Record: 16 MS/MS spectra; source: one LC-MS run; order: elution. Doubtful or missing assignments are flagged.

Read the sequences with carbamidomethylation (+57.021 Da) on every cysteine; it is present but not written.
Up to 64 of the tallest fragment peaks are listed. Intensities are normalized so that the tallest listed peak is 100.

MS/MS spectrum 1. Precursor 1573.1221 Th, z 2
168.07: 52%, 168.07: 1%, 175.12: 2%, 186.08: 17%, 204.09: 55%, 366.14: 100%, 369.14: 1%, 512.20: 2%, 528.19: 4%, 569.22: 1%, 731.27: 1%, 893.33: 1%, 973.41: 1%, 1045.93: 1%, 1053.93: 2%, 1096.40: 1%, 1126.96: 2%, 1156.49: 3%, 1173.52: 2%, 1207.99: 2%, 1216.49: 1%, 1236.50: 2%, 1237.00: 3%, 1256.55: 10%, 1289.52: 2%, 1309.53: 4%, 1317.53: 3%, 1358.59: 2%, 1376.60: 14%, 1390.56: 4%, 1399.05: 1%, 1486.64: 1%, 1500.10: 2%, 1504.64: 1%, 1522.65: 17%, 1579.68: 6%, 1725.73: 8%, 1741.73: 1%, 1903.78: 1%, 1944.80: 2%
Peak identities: nothing assigned
Leading candidate: none found

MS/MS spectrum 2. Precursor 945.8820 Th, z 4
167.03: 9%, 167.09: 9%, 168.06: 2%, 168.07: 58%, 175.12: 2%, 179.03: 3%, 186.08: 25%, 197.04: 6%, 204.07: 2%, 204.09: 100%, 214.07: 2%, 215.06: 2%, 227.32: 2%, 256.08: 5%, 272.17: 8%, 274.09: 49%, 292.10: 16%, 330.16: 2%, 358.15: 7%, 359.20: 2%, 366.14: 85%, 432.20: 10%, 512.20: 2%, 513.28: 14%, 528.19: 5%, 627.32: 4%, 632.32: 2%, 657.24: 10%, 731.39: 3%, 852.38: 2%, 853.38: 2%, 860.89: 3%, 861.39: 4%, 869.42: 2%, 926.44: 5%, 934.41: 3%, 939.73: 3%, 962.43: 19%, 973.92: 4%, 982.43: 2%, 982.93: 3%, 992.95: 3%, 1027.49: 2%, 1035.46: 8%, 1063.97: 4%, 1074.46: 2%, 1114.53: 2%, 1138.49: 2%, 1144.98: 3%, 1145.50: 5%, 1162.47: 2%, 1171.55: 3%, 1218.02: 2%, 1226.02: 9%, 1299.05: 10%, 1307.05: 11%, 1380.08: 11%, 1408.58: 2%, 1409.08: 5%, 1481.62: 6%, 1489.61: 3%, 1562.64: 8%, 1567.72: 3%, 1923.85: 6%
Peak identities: nothing assigned
Leading candidate: none found

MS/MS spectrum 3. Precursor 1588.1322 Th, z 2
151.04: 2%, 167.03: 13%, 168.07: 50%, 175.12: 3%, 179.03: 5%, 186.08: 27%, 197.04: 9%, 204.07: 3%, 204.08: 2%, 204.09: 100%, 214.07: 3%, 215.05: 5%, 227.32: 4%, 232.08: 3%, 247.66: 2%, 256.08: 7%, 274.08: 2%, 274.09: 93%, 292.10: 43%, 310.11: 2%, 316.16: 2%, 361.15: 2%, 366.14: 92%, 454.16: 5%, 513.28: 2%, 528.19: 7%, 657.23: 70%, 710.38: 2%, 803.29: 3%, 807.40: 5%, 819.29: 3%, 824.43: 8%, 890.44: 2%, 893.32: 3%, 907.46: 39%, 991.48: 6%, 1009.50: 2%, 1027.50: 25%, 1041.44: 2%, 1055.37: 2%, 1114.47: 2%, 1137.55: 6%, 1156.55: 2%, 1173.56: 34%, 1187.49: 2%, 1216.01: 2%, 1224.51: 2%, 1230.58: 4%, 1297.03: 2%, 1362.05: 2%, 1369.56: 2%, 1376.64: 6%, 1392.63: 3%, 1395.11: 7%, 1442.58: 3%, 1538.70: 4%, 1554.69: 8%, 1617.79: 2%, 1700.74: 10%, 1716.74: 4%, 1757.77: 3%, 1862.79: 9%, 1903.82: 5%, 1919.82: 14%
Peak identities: {"y1": 175.12, "y6": 710.38, "y3-NH3": 316.16, "b3-H2O": 361.15, "ox HexNAc-2H2O": 168.07, "ox HexNAc-H2O": 186.08, "ox HexNAc": 204.09, "ox NeuAc-H2O": 274.09, "ox NeuAc": 292.10, "ox HexHexNAc": 366.14, "ox Hex2HexNAc": 528.19, "ox HexHexNAcNeuAc": 657.23, "Y0": 824.43, "Y1": 1027.50, "Y1+Fuc": 1173.56, "Y2": 1230.58, "Y2+Fuc": 1376.64, "Y3": 1392.63, "Y4": 1554.69, "Y5": 1716.74}
Leading candidate: N[Glycan:HexNAc4Hex5Fuc1NeuAc2]YTLTGR (0.90)

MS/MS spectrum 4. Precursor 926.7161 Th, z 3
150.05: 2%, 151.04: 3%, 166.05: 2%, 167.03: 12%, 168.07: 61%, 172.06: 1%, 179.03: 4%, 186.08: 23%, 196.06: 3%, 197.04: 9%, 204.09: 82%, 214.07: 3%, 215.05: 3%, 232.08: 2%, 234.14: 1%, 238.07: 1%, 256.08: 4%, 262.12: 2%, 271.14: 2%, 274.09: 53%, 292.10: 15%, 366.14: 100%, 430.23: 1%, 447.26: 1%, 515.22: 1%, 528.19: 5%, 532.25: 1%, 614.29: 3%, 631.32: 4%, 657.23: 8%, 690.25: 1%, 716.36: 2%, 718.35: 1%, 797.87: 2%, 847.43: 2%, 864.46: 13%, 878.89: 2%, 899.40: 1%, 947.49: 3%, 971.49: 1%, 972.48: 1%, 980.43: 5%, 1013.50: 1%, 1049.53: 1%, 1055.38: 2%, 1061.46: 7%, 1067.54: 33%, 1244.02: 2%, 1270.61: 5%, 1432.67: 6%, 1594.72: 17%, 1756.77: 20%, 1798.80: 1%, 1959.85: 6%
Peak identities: {"y2": 234.14, "y4": 447.26, "b3": 271.14, "b5": 532.25, "b6": 631.32, "b7": 718.35, "y4-NH3": 430.23, "b5-NH3": 515.22, "b6-NH3": 614.29, "ox HexNAc-2H2O": 168.07, "ox HexNAc-H2O": 186.08, "ox HexNAc": 204.09, "ox NeuAc-H2O": 274.09, "ox NeuAc": 292.10, "ox HexHexNAc": 366.14, "ox Hex2HexNAc": 528.19, "ox HexHexNAcNeuAc": 657.23, "Y4²⁺": 797.87, "Y0": 864.46, "Y5²⁺": 878.89, "Y1": 1067.54, "Y2": 1270.61, "Y3": 1432.67, "Y4": 1594.72, "Y5": 1756.77, "NF internal": 262.12}
Leading candidate: GVNFN[Glycan:HexNAc4Hex5NeuAc1]VSK (0.90)

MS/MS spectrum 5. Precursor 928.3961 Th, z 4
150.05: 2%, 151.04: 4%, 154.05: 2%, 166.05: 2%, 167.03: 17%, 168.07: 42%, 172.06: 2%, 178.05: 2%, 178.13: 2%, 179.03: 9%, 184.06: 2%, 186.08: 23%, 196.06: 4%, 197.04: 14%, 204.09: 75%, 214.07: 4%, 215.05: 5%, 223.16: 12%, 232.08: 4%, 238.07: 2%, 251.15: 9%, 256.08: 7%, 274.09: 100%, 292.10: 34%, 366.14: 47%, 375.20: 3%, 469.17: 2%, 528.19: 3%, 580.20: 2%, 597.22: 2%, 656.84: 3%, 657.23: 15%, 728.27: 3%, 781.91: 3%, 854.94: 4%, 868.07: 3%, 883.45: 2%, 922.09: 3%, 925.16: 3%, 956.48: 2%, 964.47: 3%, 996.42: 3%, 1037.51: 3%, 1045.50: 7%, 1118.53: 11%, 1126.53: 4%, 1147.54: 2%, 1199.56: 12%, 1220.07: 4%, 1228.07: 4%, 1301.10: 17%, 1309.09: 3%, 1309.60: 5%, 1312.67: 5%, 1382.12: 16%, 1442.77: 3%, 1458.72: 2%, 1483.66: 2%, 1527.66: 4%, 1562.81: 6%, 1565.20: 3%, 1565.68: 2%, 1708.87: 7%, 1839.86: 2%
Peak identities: nothing assigned
Leading candidate: unassigned

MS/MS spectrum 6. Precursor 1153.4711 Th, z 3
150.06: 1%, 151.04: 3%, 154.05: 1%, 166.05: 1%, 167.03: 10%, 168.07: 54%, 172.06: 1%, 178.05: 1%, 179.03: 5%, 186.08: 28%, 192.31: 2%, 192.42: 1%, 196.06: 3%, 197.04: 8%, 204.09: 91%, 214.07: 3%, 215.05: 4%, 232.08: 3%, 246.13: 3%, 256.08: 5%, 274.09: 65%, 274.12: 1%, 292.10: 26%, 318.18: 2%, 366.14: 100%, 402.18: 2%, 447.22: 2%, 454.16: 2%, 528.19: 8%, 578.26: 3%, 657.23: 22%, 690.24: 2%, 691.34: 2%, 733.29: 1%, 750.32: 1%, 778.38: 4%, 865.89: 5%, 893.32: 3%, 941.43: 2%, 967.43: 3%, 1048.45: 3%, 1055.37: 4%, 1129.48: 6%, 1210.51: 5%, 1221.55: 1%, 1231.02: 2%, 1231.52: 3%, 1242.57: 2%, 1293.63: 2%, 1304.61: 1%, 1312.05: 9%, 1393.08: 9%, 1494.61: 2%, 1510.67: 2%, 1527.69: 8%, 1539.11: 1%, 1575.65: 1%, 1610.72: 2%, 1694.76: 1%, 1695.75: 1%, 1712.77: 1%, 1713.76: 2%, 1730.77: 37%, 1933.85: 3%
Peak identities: {"y3": 318.18, "y4": 447.22, "y5": 578.26, "y6": 691.34, "y7": 778.38, "y8": 941.43, "b2": 274.12, "b3": 402.18, "b6": 750.32, "b6-NH3": 733.29, "a2": 246.13, "ox HexNAc-2H2O": 168.07, "ox HexNAc-H2O": 186.08, "ox HexNAc": 204.09, "ox HexHexNAc": 366.14, "ox Hex2HexNAc": 528.19, "Y1²⁺": 865.89, "Y2²⁺": 967.43, "Y3²⁺": 1048.45, "Y4²⁺": 1129.48, "Y0": 1527.69, "Y1": 1730.77, "Y2": 1933.85}
Leading candidate: CIQANYSLMENGK, glycosylated (about 1931 Da of glycan, composition uncertain) (0.90)

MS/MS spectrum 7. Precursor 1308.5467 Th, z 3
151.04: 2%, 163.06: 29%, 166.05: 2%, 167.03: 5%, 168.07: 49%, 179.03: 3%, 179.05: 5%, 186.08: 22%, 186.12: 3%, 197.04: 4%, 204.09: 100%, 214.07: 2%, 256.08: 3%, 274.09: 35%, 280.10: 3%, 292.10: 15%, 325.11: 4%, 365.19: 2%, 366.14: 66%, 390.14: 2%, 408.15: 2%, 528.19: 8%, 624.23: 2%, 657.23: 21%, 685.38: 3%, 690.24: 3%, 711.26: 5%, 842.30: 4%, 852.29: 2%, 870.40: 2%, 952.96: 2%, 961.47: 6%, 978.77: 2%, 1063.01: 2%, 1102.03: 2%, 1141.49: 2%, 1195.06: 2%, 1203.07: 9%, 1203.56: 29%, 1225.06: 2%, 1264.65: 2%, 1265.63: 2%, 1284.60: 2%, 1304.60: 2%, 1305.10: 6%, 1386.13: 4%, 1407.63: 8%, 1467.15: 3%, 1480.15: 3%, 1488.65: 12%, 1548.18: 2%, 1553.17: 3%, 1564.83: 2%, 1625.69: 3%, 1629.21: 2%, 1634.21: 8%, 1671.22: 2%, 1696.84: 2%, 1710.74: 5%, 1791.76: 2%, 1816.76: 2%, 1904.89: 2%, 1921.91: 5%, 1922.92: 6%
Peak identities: nothing assigned
Leading candidate: unknown

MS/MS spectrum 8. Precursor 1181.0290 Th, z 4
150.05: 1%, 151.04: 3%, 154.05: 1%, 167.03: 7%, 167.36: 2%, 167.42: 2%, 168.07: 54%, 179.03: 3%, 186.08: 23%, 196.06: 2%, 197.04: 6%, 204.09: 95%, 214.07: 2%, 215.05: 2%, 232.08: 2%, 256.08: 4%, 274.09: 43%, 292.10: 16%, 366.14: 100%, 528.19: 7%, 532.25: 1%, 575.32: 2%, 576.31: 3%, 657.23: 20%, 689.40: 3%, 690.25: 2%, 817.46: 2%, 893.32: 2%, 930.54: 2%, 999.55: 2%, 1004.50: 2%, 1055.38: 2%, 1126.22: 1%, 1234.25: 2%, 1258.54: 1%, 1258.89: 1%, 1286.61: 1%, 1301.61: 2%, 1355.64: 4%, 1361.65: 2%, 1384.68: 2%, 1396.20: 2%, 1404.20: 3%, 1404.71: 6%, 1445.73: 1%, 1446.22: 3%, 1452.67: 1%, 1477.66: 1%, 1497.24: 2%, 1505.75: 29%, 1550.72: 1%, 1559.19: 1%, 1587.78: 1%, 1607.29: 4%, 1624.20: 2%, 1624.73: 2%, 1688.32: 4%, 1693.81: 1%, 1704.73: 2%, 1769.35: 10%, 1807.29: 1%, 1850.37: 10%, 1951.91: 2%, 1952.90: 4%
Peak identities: {"y6": 575.32, "b5": 576.31, "b6": 689.40, "b7": 817.46, "b8": 930.54, "b14": 1693.81, "ox HexNAc-2H2O": 168.07, "ox HexNAc-H2O": 186.08, "ox HexNAc": 204.09, "ox NeuAc-H2O": 274.09, "ox NeuAc": 292.10, "ox HexHexNAc": 366.14, "ox Hex2HexNAc": 528.19, "ox HexHexNAcNeuAc": 657.23, "Y0²⁺": 1404.20, "Y1²⁺": 1505.75, "Y2²⁺": 1607.29, "Y3²⁺": 1688.32, "Y4²⁺": 1769.35, "Y5²⁺": 1850.37, "Y0²⁺+i": 1404.71}
Leading candidate: LEPVHLQLQCMSQEQLAQVAAN[Glycan:HexNAc4Hex5NeuAc1]ATK (0.90)

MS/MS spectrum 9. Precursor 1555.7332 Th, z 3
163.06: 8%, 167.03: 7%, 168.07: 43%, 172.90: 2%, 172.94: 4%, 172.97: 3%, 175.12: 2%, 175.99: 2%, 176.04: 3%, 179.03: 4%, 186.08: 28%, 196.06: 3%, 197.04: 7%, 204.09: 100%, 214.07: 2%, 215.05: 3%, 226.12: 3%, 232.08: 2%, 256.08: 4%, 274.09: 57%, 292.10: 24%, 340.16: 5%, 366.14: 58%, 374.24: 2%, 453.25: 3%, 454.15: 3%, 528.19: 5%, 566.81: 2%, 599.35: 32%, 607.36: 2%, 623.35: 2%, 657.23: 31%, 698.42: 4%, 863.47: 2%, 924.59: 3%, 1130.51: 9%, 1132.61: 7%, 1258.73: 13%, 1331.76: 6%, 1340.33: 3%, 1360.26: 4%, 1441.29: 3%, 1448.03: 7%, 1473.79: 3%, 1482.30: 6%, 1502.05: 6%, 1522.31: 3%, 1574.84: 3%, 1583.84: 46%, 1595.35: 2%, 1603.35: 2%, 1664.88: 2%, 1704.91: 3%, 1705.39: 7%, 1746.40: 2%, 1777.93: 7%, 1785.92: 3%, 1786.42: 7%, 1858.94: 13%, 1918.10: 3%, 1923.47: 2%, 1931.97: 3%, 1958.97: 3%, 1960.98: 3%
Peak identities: {"y3": 374.24, "y5": 599.35, "y6": 698.42, "y8": 924.59, "b8": 863.47, "ox HexNAc-2H2O": 168.07, "ox HexNAc-H2O": 186.08, "ox HexNAc": 204.09, "ox NeuAc-H2O": 274.09, "ox NeuAc": 292.10, "ox HexHexNAc": 366.14, "ox Hex2HexNAc": 528.19, "ox HexHexNAcNeuAc": 657.23, "Y1²⁺": 1258.73, "Y1+Fuc²⁺": 1331.76, "Y2²⁺": 1360.26, "Y3²⁺": 1441.29, "Y4²⁺": 1522.31, "Y5²⁺": 1603.35, "PQ internal": 226.12, "PQN internal": 340.16, "PQNL internal": 453.25}
Leading candidate: VGQLQLSHN[Glycan:HexNAc4Hex5Fuc1NeuAc2]LSLVILVPQNLK via the M+1 peak (0.90)

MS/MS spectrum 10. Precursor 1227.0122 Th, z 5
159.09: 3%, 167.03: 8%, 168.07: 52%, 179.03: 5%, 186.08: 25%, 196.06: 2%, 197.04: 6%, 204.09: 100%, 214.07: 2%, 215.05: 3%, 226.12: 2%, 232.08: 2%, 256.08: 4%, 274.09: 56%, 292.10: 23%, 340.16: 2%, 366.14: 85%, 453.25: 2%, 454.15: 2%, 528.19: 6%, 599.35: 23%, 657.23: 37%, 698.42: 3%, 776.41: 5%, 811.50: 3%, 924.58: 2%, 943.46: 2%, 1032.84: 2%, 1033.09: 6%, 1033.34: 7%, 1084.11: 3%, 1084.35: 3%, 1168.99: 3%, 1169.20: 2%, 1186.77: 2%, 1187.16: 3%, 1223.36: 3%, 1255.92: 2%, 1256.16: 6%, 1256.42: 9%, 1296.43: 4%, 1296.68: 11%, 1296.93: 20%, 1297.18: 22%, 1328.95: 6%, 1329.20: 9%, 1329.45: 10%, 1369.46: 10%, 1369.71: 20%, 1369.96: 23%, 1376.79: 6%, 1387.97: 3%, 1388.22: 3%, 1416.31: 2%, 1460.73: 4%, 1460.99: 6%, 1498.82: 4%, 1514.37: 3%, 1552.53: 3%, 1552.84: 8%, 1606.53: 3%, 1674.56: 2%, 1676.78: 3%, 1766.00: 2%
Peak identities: nothing assigned
Leading candidate: no reliable match

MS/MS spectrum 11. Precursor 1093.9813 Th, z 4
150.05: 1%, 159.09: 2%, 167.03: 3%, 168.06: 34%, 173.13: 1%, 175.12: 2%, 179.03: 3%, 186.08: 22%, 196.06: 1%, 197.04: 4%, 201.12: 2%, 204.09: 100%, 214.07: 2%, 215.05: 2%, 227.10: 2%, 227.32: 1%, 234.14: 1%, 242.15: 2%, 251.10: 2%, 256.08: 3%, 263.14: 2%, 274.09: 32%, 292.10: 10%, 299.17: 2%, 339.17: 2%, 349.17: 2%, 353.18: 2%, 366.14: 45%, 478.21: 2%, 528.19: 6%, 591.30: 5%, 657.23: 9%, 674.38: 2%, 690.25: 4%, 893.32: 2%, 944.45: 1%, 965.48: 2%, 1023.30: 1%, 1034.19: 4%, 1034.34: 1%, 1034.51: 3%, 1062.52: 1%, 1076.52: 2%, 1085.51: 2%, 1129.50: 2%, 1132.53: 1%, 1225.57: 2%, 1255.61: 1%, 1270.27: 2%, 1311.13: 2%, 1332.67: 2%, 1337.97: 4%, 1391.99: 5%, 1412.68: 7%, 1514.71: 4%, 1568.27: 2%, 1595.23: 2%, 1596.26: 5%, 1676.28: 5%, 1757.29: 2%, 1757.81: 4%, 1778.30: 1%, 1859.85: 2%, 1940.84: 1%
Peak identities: {"y2": 234.14, "y3": 349.17, "y4": 478.21, "y5": 591.30, "y9": 965.48, "b2": 263.14, "b6": 674.38, "b9": 1062.52, "b10": 1225.57, "ox HexNAc-2H2O": 168.06, "ox HexNAc-H2O": 186.08, "ox HexNAc": 204.09, "ox NeuAc-H2O": 274.09, "ox NeuAc": 292.10, "ox HexHexNAc": 366.14, "ox Hex2HexNAc": 528.19, "ox HexHexNAcNeuAc": 657.23, "Y0²⁺": 1311.13, "Y1²⁺": 1412.68, "Y3²⁺": 1595.23, "Y4²⁺": 1676.28, "Y5²⁺": 1757.29, "TV-CO internal": 173.13, "TV internal": 201.12, "LQ internal": 242.15, "LQG internal": 299.17}
Leading candidate: VYLQGLIDCYLFGN[Glycan:HexNAc4Hex4NeuAc1]SSTVLEDSK (0.90)

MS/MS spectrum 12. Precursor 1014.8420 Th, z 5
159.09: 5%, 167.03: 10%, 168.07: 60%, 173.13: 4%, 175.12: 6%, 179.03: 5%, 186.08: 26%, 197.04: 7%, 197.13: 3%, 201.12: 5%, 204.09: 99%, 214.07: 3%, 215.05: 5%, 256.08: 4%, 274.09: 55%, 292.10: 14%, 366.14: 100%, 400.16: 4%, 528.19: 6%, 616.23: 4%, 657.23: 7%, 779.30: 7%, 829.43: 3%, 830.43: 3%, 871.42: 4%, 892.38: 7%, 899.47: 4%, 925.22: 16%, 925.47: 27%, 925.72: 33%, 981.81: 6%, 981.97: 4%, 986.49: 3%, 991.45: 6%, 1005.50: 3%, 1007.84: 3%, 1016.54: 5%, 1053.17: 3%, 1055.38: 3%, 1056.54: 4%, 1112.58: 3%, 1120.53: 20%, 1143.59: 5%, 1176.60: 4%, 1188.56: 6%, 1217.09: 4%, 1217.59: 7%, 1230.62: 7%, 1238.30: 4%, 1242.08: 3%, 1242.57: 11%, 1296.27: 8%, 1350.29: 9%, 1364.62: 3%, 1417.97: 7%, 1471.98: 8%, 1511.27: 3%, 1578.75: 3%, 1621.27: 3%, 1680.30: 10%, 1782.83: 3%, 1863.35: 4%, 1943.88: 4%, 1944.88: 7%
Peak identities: {"y1": 175.12, "y6": 829.43, "y9": 1143.59, "y10": 1230.62, "y14²⁺": 830.43, "b3": 400.16, "b5": 616.23, "b6": 779.30, "b7": 892.38, "b8": 991.45, "ox HexNAc-2H2O": 168.07, "ox HexNAc-H2O": 186.08, "ox HexNAc": 204.09, "ox NeuAc-H2O": 274.09, "ox NeuAc": 292.10, "ox HexHexNAc": 366.14, "ox Hex2HexNAc": 528.19, "ox HexHexNAcNeuAc": 657.23, "Y1³⁺": 1120.53, "Y4³⁺": 1296.27, "Y0²⁺": 1578.75, "Y1²⁺": 1680.30, "Y4²⁺": 1943.88, "LS-CO internal": 173.13, "LS internal": 201.12}
Leading candidate: DFHSEYIVSASN[Glycan:HexNAc4Hex5NeuAc1]FTSQLSSQVEQFLHR (0.90)

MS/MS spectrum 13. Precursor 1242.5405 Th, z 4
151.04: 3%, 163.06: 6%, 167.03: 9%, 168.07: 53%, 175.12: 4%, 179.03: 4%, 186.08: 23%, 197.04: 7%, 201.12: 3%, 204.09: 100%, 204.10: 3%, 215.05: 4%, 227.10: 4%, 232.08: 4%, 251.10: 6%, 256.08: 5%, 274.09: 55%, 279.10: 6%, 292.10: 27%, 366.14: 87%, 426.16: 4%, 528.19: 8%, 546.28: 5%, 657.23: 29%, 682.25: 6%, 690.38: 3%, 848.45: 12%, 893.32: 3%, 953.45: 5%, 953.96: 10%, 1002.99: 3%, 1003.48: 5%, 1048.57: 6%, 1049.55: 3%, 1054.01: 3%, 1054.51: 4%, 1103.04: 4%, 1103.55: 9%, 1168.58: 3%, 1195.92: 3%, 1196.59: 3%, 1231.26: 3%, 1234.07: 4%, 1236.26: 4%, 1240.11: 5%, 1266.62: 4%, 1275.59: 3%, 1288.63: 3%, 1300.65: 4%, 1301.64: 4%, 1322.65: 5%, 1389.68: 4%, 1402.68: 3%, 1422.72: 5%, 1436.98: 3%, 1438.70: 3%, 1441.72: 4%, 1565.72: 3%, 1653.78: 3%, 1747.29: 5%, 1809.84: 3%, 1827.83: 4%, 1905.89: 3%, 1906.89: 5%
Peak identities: nothing assigned
Leading candidate: no peptide assigned

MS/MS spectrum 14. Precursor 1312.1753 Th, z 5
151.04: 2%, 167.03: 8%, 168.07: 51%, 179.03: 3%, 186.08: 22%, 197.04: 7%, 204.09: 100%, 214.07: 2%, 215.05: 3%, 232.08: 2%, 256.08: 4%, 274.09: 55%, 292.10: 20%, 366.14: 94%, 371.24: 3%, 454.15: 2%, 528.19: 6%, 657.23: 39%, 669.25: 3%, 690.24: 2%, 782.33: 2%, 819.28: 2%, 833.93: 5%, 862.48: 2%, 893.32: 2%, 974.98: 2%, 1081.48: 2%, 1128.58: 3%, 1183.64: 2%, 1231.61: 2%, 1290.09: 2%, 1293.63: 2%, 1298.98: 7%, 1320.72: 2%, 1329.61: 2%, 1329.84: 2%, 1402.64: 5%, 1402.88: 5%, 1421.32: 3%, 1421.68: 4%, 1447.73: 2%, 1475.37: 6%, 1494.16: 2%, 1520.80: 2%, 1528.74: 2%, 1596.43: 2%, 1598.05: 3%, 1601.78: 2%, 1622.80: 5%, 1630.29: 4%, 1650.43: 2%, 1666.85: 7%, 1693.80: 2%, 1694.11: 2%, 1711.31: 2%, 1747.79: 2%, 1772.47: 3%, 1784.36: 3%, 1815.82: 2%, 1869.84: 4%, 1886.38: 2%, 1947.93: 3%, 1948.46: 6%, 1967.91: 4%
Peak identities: nothing assigned
Leading candidate: no confident match

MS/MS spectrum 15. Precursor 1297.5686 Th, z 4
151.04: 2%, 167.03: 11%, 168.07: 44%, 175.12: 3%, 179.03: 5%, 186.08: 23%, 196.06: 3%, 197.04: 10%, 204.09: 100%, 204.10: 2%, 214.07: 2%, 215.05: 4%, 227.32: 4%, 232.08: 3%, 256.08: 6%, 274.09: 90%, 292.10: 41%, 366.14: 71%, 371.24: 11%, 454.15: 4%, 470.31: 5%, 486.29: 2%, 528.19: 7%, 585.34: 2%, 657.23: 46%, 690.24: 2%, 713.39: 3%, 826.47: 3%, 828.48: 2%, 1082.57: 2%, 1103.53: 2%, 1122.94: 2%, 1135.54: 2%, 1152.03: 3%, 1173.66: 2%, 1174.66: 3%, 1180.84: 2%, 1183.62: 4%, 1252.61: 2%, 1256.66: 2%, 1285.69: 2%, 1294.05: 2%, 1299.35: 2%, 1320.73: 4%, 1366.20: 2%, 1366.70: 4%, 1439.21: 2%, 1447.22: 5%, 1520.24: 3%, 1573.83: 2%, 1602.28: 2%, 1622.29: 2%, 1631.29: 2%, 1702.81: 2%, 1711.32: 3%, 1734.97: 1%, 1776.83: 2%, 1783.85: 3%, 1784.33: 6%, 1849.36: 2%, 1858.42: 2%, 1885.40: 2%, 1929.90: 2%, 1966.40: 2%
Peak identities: {"y1": 175.12, "y3": 371.24, "y4": 470.31, "y5": 585.34, "y6": 713.39, "y7": 826.47, "y10": 1173.66, "y11": 1320.73, "y15": 1734.97, "ox HexNAc-2H2O": 168.07, "ox HexNAc-H2O": 186.08, "ox HexNAc": 204.09, "ox NeuAc-H2O": 274.09, "ox NeuAc": 292.10, "ox HexHexNAc": 366.14, "ox Hex2HexNAc": 528.19, "ox HexHexNAcNeuAc": 657.23, "Y1²⁺": 1183.62, "Y1+Fuc²⁺": 1256.66, "Y3²⁺": 1366.20, "Y4²⁺": 1447.22, "y10+i": 1174.66, "Y3²⁺+i": 1366.70}
Leading candidate: VSNQTLSLFFTVLQDVPVR carrying about 3024 Da of N-glycan of unsettled composition (0.90)

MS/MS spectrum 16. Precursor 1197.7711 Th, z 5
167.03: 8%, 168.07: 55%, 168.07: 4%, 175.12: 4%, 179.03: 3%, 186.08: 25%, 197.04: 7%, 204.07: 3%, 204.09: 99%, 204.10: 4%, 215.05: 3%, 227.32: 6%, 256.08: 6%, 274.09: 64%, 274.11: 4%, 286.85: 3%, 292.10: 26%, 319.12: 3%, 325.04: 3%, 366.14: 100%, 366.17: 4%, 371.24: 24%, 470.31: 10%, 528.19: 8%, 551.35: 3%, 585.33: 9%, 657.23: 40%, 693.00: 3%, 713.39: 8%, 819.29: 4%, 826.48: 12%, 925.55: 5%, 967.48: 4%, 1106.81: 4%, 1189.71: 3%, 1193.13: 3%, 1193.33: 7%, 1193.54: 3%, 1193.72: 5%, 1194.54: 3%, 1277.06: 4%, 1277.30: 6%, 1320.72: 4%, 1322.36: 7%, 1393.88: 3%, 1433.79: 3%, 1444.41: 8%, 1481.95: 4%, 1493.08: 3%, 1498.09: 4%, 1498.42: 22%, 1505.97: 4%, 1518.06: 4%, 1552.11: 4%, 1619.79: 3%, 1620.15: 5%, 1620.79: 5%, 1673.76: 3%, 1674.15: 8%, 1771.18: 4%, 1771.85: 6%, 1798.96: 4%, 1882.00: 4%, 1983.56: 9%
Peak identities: {"y1": 175.12, "y3": 371.24, "y4": 470.31, "y5": 585.33, "y6": 713.39, "y7": 826.48, "y8": 925.55, "y11": 1320.72, "y12": 1433.79, "b9": 967.48, "ox HexNAc-2H2O": 168.07, "ox HexNAc-H2O": 186.08, "ox HexNAc": 204.09, "ox HexHexNAc": 366.14, "ox Hex2HexNAc": 528.19, "Y1³⁺": 1322.36, "Y4³⁺": 1498.09, "Y5³⁺": 1552.11}
Leading candidate: TEVSSNHVLIYLDKVSNQTLSLFFTVLQDVPVR carrying about 2223 Da of N-glycan of unsettled composition (0.90)

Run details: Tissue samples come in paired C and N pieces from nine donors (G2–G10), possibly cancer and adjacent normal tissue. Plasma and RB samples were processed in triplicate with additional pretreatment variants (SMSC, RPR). The enzyme used for digestion was trypsin. Fragmentation technique: HCD.